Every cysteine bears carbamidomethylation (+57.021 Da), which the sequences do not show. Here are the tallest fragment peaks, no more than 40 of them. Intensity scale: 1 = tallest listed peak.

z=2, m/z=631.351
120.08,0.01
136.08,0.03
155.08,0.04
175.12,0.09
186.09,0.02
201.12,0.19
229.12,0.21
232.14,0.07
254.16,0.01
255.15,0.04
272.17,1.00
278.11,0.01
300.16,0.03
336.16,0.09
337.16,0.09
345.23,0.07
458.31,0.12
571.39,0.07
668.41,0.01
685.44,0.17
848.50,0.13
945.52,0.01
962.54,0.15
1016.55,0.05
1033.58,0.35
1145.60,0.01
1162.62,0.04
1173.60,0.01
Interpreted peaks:
mz,ion
1033.58,y9
229.12,b2
201.12,a2
685.44,y6
962.54,y8
848.50,y7
458.31,y4
175.12,y1
232.14,y2
571.39,y5
345.23,y3
1016.55,y9-NH3
1162.62,y10
300.16,b3
136.08,Y immonium
186.09,internal AN
1145.60,y10-NH3
668.41,y6-NH3
278.11,internal NY
945.52,y8-NH3
Peptide: VEANYNILLGR (99%)
Matched intensity: 58%
Backbone bonds with an ion: 10 of 10
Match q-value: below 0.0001
Protein match: D-alanyl-D-alanine carboxypeptidase (BruAb1_2011, Q57AM1)
Location: 198-208
Taxon: Brucella abortus
Residues whose order the peaks leave open: none

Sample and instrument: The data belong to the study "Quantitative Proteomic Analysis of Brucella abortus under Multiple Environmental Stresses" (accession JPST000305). This sample is of Brucella abortus origin. The sample: strain: 104-M; material: cells. Protease for the digest: trypsin. Recorded on Q Exactive.